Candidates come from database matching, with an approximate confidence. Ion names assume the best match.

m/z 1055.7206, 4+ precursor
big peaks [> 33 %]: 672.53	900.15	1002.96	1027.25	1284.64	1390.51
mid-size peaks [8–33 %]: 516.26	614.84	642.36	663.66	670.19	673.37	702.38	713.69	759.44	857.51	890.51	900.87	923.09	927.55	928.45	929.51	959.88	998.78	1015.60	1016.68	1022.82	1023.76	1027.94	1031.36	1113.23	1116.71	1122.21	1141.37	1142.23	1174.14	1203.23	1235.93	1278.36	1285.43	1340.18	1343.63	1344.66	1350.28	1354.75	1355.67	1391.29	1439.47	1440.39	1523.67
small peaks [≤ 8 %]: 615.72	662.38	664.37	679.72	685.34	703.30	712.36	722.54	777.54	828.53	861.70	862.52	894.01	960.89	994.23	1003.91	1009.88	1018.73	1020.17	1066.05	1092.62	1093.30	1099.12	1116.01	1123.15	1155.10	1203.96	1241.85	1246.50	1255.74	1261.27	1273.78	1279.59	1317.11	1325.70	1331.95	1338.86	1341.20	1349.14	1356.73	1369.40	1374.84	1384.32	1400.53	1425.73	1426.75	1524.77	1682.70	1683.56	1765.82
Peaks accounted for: {"b11++": 672.53, "b24+++": 900.15, "y26++": 1390.51, "b36-H3PO4+++ or y36-H3PO4+++": 1284.64, "b31+++": 1122.21, "y27++": 1439.47, "b6": 702.38, "y27+++": 959.88, "y10": 1113.23, "y7-H3PO4": 759.44, "b24-H2O++": 1340.18, "parent-H3PO4++++": 1031.36, "b11": 1343.63, "y12++ or y13-H3PO4++": 670.19, "b10++": 614.84, "b11 isotope": 1344.66, "y7": 857.51, "y14": 1523.67, "b4": 516.26, "y14-H3PO4": 1425.73, "y14-H3PO4 isotope": 1426.75, "b24++": 1349.14, "b6 isotope": 703.30, "y6-H3PO4": 662.38, "y14 isotope": 1524.77}
Match: DREDADIQREDPQARPLEGSSSEDSPPEGQAPPSHS(ph)PR
Probability: 70%
Lower-ranked matches: DREDADIQREDPQARPLEGSSSEDSPPEGQAPPS(ph)HSPR, 15%
Positional isomers that this scan does not fully resolve.
Source protein: General transcription factor 3C polypeptide 1 (GTF3C1, Q12789) | Neutral mass: 4218.853 Da

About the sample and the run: Source organism: Homo sapiens. Experimental condition: extract: chromatin immunoprecipitation, on-bead tryptic digest. Protease: trypsin. These are CID spectra acquired on LTQ Orbitrap Velos. Expect fragment mass errors of up to 0.5 m/z.